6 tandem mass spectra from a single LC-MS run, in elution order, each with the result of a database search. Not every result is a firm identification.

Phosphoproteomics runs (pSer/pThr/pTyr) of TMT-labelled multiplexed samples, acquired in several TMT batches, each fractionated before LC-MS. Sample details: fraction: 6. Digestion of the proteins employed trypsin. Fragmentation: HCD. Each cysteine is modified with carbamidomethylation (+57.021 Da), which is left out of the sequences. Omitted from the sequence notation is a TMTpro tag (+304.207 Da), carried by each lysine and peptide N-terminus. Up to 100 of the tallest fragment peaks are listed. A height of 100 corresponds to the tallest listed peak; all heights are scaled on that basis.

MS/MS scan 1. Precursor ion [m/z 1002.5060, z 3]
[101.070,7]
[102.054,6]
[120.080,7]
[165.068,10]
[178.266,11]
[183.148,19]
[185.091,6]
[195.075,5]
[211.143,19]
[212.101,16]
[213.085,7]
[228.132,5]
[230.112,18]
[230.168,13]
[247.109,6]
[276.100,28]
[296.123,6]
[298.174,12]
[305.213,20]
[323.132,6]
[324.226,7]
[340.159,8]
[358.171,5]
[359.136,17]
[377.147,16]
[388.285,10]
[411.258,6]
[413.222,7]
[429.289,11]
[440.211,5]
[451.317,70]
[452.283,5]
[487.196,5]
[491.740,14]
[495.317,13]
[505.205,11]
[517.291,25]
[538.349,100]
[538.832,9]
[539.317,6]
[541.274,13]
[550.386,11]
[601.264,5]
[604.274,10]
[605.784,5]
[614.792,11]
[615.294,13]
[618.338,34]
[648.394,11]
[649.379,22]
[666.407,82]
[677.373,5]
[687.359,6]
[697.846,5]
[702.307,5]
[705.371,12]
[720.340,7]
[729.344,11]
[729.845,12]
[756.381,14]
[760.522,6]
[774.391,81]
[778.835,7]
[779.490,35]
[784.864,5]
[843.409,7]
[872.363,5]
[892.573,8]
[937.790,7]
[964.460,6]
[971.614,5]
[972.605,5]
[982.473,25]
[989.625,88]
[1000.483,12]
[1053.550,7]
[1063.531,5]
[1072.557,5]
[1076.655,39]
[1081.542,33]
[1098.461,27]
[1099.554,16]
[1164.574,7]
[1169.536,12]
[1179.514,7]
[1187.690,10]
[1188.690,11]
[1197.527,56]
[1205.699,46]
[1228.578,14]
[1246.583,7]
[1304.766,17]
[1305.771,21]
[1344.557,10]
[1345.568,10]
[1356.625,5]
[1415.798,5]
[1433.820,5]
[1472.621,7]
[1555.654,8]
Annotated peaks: 451.317 is y1 +K; 538.349 is y2 +S; 666.407 is y3 +Q; 779.490 is y4 +L; 892.573 is y5 +L; 989.625 is y6 +P; 495.317 is y6(2+); 1076.655 is y7 +S; 538.832 is y7(2+); 1205.699 is y8 +E; 1304.766 is y9 +V; 517.291 is b2 +PD; 618.338 is b3 +T; 705.371 is b4 +S; 872.363 is b5 +S(ph); 1098.461 is b7 +PE; 1197.527 is b8 +V; 1344.557 is b9 +M(ox); 1472.621 is b10 +Q; 648.394 is y3-H2O; 649.379 is y3-NH3; 971.614 is y6-H2O; 972.605 is y6-NH3; 1187.690 is y8-H2O; 1415.798 is y10-NH3; 687.359 is b4-H2O; 774.391 is b5-H3PO4; 1000.483 is b7-H3PO4; 1099.554 is b8-H3PO4; 1179.514 is b8-H2O; 1246.583 is b9-H3PO4; 1555.654 is b11-H2O; 677.373 is a4; 1169.536 is a8; 183.148 is PL-CO internal; 185.091 is SP internal; 211.143 is PL internal; 212.101 is QT-H2O internal; 228.132 is QV internal; 230.112 is QT internal; 247.109 is VM(ox) internal; 276.100 is M(ox)Q internal; 298.174 is SPL internal; 324.226 is PLL internal; 340.159 is QTQ-H2O internal; 358.171 is QTQ internal; 359.136 is M(ox)QT-H2O internal; 377.147 is M(ox)QT internal; 411.258 is SPLL internal; 452.283 is PLLQ internal; 505.205 is M(ox)QTQ internal; 539.317 is PLLQS internal; 601.264 is PEVM(ox)Q internal; 702.307 is PEVM(ox)QT internal; 101.070 is imm Q; 102.054 is imm E; 305.213 is cleaved tag; 1188.690 is y8-H2O isotope; 1305.771 is y9 isotope; 1345.568 is b9 isotope
Sequence: PDTSS(ph)PEVM(ox)QTQVESPLLQSK [highly likely, 95%]
Calculated monoisotopic mass: 3004.4961 Da | Matched intensity: 76% | Cleavages seen: 17 of 20 | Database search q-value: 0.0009 | Specificity: one end was not made by the enzyme

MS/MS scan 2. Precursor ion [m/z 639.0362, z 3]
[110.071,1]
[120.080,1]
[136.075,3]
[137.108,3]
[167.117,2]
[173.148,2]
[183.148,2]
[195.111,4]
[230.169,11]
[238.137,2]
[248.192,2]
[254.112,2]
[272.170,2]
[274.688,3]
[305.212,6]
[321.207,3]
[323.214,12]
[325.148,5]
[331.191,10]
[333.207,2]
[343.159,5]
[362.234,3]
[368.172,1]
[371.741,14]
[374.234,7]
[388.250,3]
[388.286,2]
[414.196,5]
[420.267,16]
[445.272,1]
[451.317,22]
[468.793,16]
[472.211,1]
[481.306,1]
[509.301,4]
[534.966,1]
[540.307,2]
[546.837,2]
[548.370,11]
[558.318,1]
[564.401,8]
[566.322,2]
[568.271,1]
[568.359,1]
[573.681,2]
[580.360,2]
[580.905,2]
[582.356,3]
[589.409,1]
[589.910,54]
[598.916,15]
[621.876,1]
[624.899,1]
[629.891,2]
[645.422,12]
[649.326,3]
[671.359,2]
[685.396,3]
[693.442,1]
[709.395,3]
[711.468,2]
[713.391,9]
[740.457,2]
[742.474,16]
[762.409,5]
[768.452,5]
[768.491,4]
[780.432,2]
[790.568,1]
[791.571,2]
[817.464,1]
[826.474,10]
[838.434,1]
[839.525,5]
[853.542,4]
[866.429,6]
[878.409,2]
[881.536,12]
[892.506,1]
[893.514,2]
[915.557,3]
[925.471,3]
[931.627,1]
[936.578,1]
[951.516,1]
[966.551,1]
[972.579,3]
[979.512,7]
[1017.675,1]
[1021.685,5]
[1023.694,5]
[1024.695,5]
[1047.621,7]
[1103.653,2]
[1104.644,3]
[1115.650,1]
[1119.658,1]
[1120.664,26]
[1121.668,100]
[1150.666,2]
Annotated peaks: 451.317 is y1 +K; 548.370 is y2 +P; 274.688 is y2(2+); 645.422 is y3 +P; 323.214 is y3(2+); 742.474 is y4 +P; 371.741 is y4(2+); 839.525 is y5 +P; 420.267 is y5(2+); 936.578 is y6 +P; 468.793 is y6(2+); 472.211 is b1 +S(ph); 866.429 is b5; 979.512 is b6 +L; 558.318 is b3-H3PO4; 768.452 is b5-H3PO4; 881.536 is b6-H3PO4; 838.434 is a5; 951.516 is a6; 305.212 is cleaved tag
Sequence: S(ph)PSPLLPPPPPK [more likely than not, 80%] or SPS(ph)PLLPPPPPK [less likely, 20%]
Localization is not certain.

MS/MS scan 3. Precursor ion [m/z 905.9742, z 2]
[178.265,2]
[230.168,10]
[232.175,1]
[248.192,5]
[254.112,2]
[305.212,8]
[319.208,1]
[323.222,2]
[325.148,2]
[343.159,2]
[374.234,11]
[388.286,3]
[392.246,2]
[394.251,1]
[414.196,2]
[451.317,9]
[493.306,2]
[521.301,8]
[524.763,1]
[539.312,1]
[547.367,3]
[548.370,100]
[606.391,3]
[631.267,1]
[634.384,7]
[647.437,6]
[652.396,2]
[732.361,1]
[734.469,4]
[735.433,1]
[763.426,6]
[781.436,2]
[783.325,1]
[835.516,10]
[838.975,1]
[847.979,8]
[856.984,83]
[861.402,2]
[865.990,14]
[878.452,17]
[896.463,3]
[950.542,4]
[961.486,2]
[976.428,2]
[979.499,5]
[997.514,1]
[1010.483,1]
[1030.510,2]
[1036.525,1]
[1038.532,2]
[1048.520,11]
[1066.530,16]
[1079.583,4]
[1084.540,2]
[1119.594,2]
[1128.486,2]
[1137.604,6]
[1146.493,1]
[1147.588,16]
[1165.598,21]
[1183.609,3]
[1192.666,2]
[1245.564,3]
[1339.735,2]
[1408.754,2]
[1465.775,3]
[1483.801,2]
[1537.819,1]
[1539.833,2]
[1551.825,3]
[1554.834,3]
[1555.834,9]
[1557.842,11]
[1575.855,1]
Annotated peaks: 451.317 is y1 +K; 548.370 is y2 +P; 647.437 is y3 +V; 734.469 is y4 +S; 835.516 is y5 +T; 950.542 is y6 +D; 1079.583 is y7 +E; 1192.666 is y8 +L; 1339.735 is y9 +F; 732.361 is b3 +S(ph)FL; 861.402 is b4 +E; 976.428 is b5 +D; 521.301 is b2-H3PO4; 634.384 is b3-H3PO4; 763.426 is b4-H3PO4; 878.452 is b5-H3PO4; 979.499 is b6-H3PO4; 1066.530 is b7-H3PO4; 1146.493 is b7-H2O; 1165.598 is b8-H3PO4; 1245.564 is b8-H2O; 856.984 is precursor-H3PO4(2+); 305.212 is cleaved tag
Sequence: S(ph)FLEDTSVPK [almost certain, 98%]
Calculated monoisotopic mass: 1809.9411 Da | Matched intensity: 64% | Cleavages seen: 9 of 9 | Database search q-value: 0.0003

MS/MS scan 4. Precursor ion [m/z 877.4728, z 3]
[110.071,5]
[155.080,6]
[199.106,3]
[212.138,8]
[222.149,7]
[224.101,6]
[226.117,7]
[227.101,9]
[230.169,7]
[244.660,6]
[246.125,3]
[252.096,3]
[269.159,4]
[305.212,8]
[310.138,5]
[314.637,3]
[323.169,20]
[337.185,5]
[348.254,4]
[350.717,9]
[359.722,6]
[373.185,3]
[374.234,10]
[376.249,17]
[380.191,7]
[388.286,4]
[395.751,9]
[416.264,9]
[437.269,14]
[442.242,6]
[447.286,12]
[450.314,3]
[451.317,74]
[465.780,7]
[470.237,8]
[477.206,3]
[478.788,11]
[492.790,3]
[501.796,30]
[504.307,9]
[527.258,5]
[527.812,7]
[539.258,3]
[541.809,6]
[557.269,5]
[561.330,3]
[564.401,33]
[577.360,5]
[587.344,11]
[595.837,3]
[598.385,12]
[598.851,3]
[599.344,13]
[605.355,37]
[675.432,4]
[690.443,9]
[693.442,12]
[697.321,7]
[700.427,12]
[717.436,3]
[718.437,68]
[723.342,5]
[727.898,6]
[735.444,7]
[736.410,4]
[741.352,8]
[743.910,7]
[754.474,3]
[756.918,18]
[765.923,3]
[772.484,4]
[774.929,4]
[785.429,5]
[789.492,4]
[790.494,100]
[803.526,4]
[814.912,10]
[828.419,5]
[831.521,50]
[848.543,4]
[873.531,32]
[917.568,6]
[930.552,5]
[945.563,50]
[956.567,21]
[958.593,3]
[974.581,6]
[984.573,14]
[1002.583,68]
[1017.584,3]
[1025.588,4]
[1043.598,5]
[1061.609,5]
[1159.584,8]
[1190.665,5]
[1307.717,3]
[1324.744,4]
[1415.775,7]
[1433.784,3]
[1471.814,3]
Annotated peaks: 451.317 is y1 +K; 564.401 is y2 +I; 693.442 is y3 +E; 790.494 is y4 +P; 395.751 is y4(2+); 1159.584 is y7 +STT(ph); 814.912 is y11(2+); 376.249 is b1 +A; 447.286 is b2 +A; 504.307 is b3 +G; 605.355 is b4 +T; 718.437 is b5 +L; 831.521 is b6 +L; 945.563 is b7 +N; 1002.583 is b8 +G; 1324.744 is b11 +PPQ; 1471.814 is b12 +F; 675.432 is y3-H2O; 772.484 is y4-H2O; 873.531 is y5-H3PO4; 437.269 is y5-H3PO4(2+); 974.581 is y6-H3PO4; 1061.609 is y7-H3PO4; 1433.784 is y10-H3PO4; 765.923 is y11-H3PO4(2+); 587.344 is b4-H2O; 700.427 is b5-H2O; 984.573 is b8-H2O; 1307.717 is b11-NH3; 348.254 is a1; 577.360 is a4; 690.443 is a5; 803.526 is a6; 917.568 is a7; 155.080 is GP internal; 199.106 is PE-CO internal; 226.117 is PQ internal; 227.101 is PE internal; 323.169 is PPQ internal; 373.185 is PQF internal; 380.191 is GPPQ internal; 470.237 is PPQF internal; 557.269 is PPQFS internal; 305.212 is cleaved tag
Sequence: AAGTLLNGPPQFSTT(ph)PEIK [almost certain, 99%]
Calculated monoisotopic mass: 2629.4014 Da | Matched intensity: 68% | Cleavages seen: 14 of 18

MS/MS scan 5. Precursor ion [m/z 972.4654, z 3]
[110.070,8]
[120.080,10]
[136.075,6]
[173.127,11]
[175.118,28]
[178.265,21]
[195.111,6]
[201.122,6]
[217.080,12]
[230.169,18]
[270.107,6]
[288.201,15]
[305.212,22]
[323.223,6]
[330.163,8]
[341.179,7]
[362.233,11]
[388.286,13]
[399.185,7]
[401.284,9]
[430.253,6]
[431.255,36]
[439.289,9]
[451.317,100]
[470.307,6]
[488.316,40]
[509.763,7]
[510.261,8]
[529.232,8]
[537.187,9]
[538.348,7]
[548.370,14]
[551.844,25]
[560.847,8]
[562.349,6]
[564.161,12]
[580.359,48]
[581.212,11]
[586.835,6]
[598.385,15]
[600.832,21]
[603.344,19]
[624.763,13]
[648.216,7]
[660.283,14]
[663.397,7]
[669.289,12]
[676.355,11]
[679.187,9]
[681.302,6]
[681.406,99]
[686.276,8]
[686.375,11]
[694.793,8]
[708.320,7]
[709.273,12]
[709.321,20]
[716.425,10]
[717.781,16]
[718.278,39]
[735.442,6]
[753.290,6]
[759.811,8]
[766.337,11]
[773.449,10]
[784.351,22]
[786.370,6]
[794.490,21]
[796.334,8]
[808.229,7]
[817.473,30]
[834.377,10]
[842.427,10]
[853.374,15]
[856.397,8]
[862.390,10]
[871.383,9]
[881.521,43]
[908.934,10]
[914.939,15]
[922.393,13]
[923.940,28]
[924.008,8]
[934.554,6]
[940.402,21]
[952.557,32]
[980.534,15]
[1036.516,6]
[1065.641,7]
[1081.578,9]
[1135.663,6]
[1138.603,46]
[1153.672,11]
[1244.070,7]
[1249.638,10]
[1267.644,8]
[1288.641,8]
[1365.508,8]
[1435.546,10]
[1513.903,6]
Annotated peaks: 451.317 is y1 +K; 580.359 is y2 +E; 681.406 is y3 +T; 794.490 is y4 +L; 881.521 is y5 +S; 952.557 is y6 +A; 1065.641 is y7 +L; 362.233 is b1 +G; 529.232 is b2 +S(ph); 784.351 is b5 +PTG; 871.383 is b6 +S; 562.349 is y2-H2O; 663.397 is y3-H2O; 934.554 is y6-H2O; 431.255 is b2-H3PO4; 709.321 is b4-H2O; 686.375 is b5-H3PO4; 766.337 is b5-H2O; 853.374 is b6-H2O; 940.402 is b7-H3PO4; 330.163 is SEL internal; 305.212 is cleaved tag
Sequence: GS(ph)PTGSS(ph)PNNASELSLASLTEK [highly likely, 95%]
Calculated monoisotopic mass: 2914.3859 Da | Matched intensity: 38% | Cleavages seen: 11 of 21 | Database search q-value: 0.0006

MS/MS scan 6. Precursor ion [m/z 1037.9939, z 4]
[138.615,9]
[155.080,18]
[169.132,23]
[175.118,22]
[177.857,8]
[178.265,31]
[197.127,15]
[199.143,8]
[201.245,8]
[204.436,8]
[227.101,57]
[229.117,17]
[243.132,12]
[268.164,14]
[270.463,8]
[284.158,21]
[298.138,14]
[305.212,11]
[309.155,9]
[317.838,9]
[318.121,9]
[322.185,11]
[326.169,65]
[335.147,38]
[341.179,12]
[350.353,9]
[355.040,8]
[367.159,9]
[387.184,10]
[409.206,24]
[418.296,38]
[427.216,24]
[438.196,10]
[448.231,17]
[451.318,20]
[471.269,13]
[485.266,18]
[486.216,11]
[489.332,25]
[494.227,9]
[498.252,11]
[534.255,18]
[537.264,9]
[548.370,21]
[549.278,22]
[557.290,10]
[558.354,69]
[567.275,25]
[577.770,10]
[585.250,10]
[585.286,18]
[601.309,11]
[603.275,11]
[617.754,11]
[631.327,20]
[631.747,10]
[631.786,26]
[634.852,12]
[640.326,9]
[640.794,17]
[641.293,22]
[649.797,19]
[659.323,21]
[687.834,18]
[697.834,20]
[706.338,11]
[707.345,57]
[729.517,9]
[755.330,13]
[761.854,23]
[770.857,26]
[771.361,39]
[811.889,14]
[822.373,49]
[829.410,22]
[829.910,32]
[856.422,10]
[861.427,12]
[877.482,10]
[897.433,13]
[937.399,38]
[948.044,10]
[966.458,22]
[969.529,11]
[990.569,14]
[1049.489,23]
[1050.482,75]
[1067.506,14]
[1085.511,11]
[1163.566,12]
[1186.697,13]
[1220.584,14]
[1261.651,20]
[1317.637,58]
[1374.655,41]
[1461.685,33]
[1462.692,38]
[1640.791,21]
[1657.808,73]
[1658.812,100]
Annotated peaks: 175.118 is y1 +R; 335.147 is y2 +C; 448.231 is y3 +I; 549.278 is y4 +T; 707.345 is y6 +SA; 822.373 is y7 +D; 937.399 is y8 +D; 1050.482 is y9 +L; 1163.566 is y10 +I; 1220.584 is y11 +G; 1317.637 is y12 +P; 659.323 is y12(2+); 1374.655 is y13 +G; 687.834 is y13(2+); 1461.685 is y14 +S; 1657.808 is y16 +PV; 829.410 is y16(2+); 418.296 is b1 +L; 489.332 is b2 +A; 897.433 is b6; 318.121 is y2-NH3; 1640.791 is y16-NH3; 856.422 is y17-NH3(2+); 558.354 is b3-H3PO4; 966.458 is b7-H3PO4; 1067.506 is b8-H3PO4; 268.164 is VAP internal; 284.158 is PVS internal; 298.138 is APE internal; 326.169 is PEV internal; 341.179 is PVSG internal; 387.184 is SGLE internal; 427.216 is PEVT internal; 585.286 is PEVTSA internal; 305.212 is cleaved tag; 829.910 is y16(2+) isotope; 1462.692 is y14 isotope; 1658.812 is y16 isotope
Sequence: LAS(ph)PSGS(ph)TSSGLEVVAPEVTSAPVSGPGILDDSATICR [more likely than not, 65%] or LAS(ph)PS(ph)GSTSSGLEVVAPEVTSAPVSGPGILDDSATICR [less likely, 15%] or LAS(ph)PSGST(ph)SSGLEVVAPEVTSAPVSGPGILDDSATICR [less likely, 5%] or LAS(ph)PSGSTS(ph)SGLEVVAPEVTSAPVSGPGILDDSATICR [less likely, 5%]
Localization is not certain.